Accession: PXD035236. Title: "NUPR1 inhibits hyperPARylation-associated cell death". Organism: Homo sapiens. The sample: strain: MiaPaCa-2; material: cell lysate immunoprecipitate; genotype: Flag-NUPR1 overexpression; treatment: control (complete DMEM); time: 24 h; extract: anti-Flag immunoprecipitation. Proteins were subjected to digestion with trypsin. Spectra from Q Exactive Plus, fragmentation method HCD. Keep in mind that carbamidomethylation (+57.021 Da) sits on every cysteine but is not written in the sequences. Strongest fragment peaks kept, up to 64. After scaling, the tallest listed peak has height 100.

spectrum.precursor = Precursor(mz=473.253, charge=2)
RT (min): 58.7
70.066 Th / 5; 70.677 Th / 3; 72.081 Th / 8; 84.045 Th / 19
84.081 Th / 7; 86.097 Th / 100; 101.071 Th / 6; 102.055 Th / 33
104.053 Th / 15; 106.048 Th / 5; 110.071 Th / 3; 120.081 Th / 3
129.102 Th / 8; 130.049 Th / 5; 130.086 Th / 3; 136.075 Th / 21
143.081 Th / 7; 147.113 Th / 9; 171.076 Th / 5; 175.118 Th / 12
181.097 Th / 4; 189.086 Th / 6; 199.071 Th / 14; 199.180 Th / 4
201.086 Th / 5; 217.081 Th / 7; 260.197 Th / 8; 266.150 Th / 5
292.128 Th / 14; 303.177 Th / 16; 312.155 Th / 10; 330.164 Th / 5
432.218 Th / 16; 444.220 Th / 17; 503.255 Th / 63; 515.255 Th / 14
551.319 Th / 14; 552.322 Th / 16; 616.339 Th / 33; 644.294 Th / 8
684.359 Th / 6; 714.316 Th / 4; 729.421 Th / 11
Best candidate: ESLLAEQR 99%
Molecular formula: C39H68N12O15
Backbone bonds with an ion: 6 of 7
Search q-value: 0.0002
Order taken from the database: E1-S2
Fragment annotation: 86.097 Imm-L/I, 503.255 y4, 102.055 a1, 616.339 y5, 84.045 Imm-E-H2O, 303.177 y2, 432.218 y3, 199.071 b2-H2O, 175.118 y1, 729.421 y6, 312.155 b3-H2O, 217.081 b2, 189.086 a2, 101.071 Imm-Q, 201.086 internal-AE, 330.164 b3